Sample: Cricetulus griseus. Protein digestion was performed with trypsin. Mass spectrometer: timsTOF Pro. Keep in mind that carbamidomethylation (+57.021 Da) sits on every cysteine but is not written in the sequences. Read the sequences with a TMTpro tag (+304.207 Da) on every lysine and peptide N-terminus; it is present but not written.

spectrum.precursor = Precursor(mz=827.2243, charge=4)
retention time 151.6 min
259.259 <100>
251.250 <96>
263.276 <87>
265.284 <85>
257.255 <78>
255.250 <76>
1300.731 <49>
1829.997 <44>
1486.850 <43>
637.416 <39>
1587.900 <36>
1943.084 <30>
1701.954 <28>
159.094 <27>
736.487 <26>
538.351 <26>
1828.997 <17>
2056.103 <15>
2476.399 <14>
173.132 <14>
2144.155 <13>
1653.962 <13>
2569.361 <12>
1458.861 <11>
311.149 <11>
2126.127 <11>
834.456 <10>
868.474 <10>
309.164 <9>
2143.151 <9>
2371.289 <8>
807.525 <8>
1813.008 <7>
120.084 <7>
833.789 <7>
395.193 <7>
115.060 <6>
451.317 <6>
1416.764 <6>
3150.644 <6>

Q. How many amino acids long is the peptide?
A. The peptide is 21 residues long.

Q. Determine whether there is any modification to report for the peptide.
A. Negative.

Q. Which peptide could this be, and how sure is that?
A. YTALDKWTNQLNSLNQAVVSK (0.99)

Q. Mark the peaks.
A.
- b10, 1829.997
- b7, 1486.850
- y3, 637.416
- b8, 1587.900
- b11, 1943.084
- b9, 1701.954
- imm(W), 159.094
- y4, 736.487
- y2, 538.351
- b13, 2144.155
- y11-H2O, 1458.861
- b13-H2O, 2126.127
- b5, 868.474
- b15, 2371.289
- y5, 807.525
- y1, 451.317

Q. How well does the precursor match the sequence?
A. Referenced to the computed m/z of 827.2223, the error is +2.4 ppm.

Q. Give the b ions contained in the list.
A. b5, b7, b8, b9, b10, b11, b13 and b15.

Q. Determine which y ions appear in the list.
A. y1, y2, y3, y4 and y5.

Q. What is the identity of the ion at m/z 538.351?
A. m/z 538.351 represents y2, namely the last 2 residues (SK), charge 1+.